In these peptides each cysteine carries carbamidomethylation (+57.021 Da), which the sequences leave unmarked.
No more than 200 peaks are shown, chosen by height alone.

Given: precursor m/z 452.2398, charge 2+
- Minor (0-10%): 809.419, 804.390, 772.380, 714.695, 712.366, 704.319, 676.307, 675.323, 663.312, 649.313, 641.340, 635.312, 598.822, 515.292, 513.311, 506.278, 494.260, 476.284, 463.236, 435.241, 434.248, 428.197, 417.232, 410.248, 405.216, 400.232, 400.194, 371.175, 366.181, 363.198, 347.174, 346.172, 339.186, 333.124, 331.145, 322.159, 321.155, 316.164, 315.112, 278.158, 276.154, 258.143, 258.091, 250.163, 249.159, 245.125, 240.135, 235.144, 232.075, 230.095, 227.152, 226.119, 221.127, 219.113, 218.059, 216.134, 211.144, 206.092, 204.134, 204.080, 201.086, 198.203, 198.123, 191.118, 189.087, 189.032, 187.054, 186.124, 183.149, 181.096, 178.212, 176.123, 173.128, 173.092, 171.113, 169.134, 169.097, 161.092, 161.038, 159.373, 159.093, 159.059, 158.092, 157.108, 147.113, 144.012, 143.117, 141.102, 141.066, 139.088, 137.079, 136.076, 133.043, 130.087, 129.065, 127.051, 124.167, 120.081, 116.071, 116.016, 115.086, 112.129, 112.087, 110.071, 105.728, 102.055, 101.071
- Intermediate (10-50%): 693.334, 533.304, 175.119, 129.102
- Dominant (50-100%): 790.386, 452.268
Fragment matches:
- y1, 175.119
- y3, 363.198
- y4, 476.284
- y5, 533.304
- y6, 693.334
- y6++, 347.174
- y7, 790.386
- b2, 211.144
- b3, 371.175
- b4, 428.197
- y1-H2O, 157.108
- y1-NH3, 158.092
- y2-NH3, 245.125
- y3-NH3, 346.172
- y5-H2O, 515.292
- y6-H2O, 675.323
- y6-NH3, 676.307
- y7-H2O, 772.380
- a2, 183.149
- internal GI-CO, 143.117
- internal TS-CO, 161.092
- internal GI, 171.113
- internal TS, 189.087
- internal CG, 218.059
- internal PC-CO, 230.095
- internal PC, 258.091
- internal PCG, 315.112
- internal CGI, 331.145
- R-NH3 immonium, 112.087
- C(cam) immonium, 133.043
- y1 M+1, 176.123
Matches:
* LPCGITSR	99%
Explained intensity: 48%
Bond coverage: 6 of 7
Neutral mass: 902.465 Da

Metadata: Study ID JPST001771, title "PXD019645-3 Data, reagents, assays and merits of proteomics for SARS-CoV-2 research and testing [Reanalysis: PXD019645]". The sample: material: cells. Digestion was done with trypsin. Instrument for these spectra: Orbitrap Fusion Lumos.